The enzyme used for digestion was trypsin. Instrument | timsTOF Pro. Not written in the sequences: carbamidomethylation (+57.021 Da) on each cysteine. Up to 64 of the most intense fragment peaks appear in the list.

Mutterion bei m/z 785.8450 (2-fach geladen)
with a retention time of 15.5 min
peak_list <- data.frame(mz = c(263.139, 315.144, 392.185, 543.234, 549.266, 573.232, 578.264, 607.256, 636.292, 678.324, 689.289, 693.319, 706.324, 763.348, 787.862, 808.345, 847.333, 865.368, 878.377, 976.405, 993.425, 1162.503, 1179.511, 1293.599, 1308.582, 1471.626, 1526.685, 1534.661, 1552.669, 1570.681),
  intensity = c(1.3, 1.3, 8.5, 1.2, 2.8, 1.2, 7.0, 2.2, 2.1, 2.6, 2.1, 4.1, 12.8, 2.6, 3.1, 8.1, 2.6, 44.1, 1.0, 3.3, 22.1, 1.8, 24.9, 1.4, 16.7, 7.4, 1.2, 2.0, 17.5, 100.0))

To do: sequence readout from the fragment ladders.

The precursor at m/z 785.8450 with charge 2+ has a neutral mass of 1569.675 Da.

y series, reading in from the C-terminus, initial value water plus a proton (19.018):
y(n) 549.266: +530.248 = an unassigned stretch
y(n) 636.292: +87.026 = S
y(n) 693.319: +57.027 = G
y(n) 808.345: +115.026 = possibly D
y(n) 865.368: +57.023 = G
y(n) 993.425: +128.057 = Q
y(n) 1179.511: +186.086 = W
y(n) 1471.626: +292.115 = a gap (could be E + Y, in either order)
Delta (MH+ - last y): 99.06 = V

In the b series, reading runs from the N-terminus and begins at a proton (1.007):
b2 263.139: +262.132 = a gap (could be V + Y, in either order)
b3 392.185: +129.046 = E
b4 578.264: +186.079 = W
b5 706.324: +128.060 = Q
b6 763.348: +57.024 = G
b7 878.377: +115.029 = possibly D

From b 263.139, y 1471.626 and the neutral mass: 163.08 = Y

These steps get as far as VYEWQG[115.029 Da]GS[530.248 Da], leaving the gaps open.

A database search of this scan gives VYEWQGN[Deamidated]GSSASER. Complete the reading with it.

115.029 = N[Deamidated] (calculated 115.027)
530.248 = SASER (calculated 530.245)
Total: 1569.670 Da calculated, 1569.675 Da from the precursor.

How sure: near certain, 99%
Marked peaks: 549.266: y5, 636.292: y6, 693.319: y7, 808.345: y8, 865.368: y9, 993.425: y10, 1179.511: y11, 1471.626: y13, 263.139: b2, 392.185: b3, 578.264: b4, 706.324: b5, 763.348: b6, 878.377: b7, 976.405: y10-NH3, 689.289: b5-NH3, 1162.503: b11-H2O, 678.324: a5, 1570.681: p, 607.256: int. YEWQ